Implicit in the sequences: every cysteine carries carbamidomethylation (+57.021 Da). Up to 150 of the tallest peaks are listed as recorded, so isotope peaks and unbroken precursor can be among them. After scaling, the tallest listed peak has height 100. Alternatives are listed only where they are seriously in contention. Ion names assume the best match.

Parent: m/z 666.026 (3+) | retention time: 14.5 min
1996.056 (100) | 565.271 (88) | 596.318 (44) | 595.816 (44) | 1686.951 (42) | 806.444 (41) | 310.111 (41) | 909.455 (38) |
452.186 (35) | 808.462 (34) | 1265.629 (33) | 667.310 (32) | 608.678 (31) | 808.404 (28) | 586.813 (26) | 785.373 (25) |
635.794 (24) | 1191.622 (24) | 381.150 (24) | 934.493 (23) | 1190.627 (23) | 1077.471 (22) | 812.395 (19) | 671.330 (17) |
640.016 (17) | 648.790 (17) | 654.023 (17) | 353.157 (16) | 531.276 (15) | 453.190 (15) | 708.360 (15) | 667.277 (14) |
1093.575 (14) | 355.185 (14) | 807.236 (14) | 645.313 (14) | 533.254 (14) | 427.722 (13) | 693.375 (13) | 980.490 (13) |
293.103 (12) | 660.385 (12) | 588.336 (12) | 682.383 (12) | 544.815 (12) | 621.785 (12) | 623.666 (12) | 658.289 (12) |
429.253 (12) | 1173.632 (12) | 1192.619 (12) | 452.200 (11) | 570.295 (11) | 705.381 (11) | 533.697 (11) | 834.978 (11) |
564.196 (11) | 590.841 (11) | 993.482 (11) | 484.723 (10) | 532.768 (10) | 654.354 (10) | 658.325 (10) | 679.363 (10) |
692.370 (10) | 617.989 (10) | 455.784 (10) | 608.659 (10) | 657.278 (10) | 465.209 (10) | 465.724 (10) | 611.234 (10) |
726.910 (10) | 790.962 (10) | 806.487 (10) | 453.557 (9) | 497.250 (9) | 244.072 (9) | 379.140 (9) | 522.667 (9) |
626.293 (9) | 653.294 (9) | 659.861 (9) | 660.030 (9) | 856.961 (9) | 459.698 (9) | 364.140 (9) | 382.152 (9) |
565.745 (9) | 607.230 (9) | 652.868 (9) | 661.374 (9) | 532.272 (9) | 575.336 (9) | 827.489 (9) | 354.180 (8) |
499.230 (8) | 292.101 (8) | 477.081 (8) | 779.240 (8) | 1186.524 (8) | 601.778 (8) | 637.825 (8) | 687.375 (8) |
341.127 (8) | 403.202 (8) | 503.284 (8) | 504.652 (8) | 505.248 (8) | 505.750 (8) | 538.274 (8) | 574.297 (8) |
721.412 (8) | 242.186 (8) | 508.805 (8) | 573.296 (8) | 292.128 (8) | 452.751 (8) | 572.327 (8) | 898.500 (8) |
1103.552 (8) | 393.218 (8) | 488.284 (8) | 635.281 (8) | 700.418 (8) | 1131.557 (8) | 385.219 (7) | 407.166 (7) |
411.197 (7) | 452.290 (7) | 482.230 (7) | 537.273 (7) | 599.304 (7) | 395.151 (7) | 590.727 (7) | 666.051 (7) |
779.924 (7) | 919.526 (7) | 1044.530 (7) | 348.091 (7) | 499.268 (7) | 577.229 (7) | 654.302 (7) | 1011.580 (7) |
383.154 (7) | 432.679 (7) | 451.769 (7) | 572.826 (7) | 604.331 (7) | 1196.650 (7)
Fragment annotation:
m/z 292.101: b3-H2O
m/z 310.111: b3
m/z 353.157: a4
m/z 354.180: y6²⁺
m/z 381.150: b4
m/z 382.152: b4 13C
m/z 385.219: y3
m/z 411.197: internal ATTH
m/z 452.186: b5
m/z 482.230: y4-NH3
m/z 499.268: y4
m/z 537.273: a6
m/z 538.274: y10-H2O²⁺
m/z 565.271: b6
m/z 570.295: y5
m/z 586.813: y11-H2O²⁺
m/z 595.816: y11²⁺
m/z 596.318: y11²⁺ 13C
m/z 608.678: y17³⁺
m/z 659.861: y12²⁺
m/z 660.030: p-H2O³⁺
m/z 705.381: b14-NH3²⁺
m/z 806.444: b8
m/z 808.404: y7
m/z 808.462: y15²⁺
m/z 834.978: y16-H2O²⁺
m/z 856.961: b17²⁺
m/z 909.455: y8
m/z 980.490: y9
m/z 1093.575: y10
m/z 1190.627: y11
m/z 1191.622: y11 13C
m/z 1192.619: y11 13C2
m/z 1686.951: y16
m/z 1996.056: p
Top candidate: GDHAAILKPLATTHANTHK
Certainty: secure
Runners-up: none
Modified residues: none
Intensity explained: 41%
Cleavages seen: 16 of 18
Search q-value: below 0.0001
Measured neutral mass: 1995.056 Da
Order taken from the database: G1-D2, H18-K19

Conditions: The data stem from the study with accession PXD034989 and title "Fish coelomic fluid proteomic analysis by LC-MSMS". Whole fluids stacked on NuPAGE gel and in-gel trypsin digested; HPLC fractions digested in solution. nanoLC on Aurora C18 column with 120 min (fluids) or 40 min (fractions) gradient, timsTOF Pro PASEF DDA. The protease used was trypsin. Instrument = timsTOF Pro.